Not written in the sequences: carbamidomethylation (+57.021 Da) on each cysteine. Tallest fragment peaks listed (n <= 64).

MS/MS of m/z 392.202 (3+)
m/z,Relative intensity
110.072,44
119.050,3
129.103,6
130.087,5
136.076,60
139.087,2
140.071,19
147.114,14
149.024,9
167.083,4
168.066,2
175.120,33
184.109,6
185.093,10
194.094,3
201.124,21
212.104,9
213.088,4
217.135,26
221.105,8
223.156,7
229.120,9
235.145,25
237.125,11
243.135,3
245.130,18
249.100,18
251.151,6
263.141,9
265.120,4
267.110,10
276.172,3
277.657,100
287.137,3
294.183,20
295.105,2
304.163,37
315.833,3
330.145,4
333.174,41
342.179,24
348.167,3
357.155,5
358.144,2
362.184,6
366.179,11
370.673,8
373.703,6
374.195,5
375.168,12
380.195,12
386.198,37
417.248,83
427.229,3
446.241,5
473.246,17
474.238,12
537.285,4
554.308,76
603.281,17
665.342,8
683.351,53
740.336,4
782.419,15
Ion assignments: y1 = 175.12 | y2 = 304.16 | y3 = 417.25 | y4 = 554.31 | y4^2 = 277.66 | y5 = 683.35 | y5^2 = 342.18 | y6 = 782.42 | y7^2 = 473.25 | y7^3 = 315.83 | y2-17 = 287.14 | y4-17 = 537.29 | y5-18 = 665.34 | y5-18^2 = 333.17 | b2-18 = 212.10 | b2-17 = 213.09 | b3-18 = 375.17 | b4-18 = 474.24 | b5-18 = 603.28 | b6-18 = 740.34 | b6-18^2 = 370.67 | precursor-18^3 = 386.20 | VE-28 internal = 201.12 | HI-28 internal = 223.16 | VE internal = 229.12 | YV-28 internal = 235.15 | TY-28 internal = 237.13 | IE internal = 243.14 | EH-18 internal = 249.10 | HI internal = 251.15 | YV internal = 263.14 | TY internal = 265.12 | EH internal = 267.11 | VEH-18 internal = 348.17 | EHI-18 internal = 362.18 | VEH internal = 366.18 | EHI internal = 380.20 | imm H = 110.07 | imm Y = 136.08
Peptide: QTYVEHIER
ID confidence: 99%
Molecular formula: C51H79N15O17 | Monoisotopic mass: 1173.5778 Da | Backbone bonds with an ion: 7 of 8 | Protein: C-Jun-amino-terminal kinase-interacting protein 3 (MAPK8IP3, Q9UPT6) | Position in protein: 173-181 | Species: Homo sapiens | Precursor neutral mass: 1173.584 Da

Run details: Origin (species): Homo sapiens. Fragmented using HCD.